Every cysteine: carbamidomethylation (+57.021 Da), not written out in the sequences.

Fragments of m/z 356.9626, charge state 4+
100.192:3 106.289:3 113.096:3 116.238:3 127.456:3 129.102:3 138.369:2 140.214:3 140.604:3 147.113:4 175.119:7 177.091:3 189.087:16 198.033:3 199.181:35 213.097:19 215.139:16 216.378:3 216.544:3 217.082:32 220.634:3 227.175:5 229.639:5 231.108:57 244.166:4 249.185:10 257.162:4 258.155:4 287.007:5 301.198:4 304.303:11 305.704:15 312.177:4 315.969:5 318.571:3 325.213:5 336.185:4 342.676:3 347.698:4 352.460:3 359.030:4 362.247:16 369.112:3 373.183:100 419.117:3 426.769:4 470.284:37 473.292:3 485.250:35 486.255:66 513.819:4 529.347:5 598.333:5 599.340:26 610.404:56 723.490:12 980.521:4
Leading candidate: RTDISELPRIPK
P(correct): 99%
Chemical formula: C62H109N19O19
Monoisotopic mass: 1423.8147 Da
Intensity explained: 36%
Backbone bonds with an ion: 8 of 11
Species: Homo sapiens
Neutral mass: 1423.821 Da
Fragment annotation:
ion	m/z
y1-H2O	129.102
y1	147.113
y2	244.166
b2	258.155
y5++	305.704
parent-H2O++++	352.460
y6++	362.247
b3	373.183
y7++	426.769
y8++	470.284
y5	610.404
y6	723.490

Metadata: Source species: Homo sapiens. Sample conditions: strain: U2OS; material: cells; method: Q Exactive HF; fraction: F5. Proteins were proteolysed with trypsin. Ion dissociation was performed by HCD.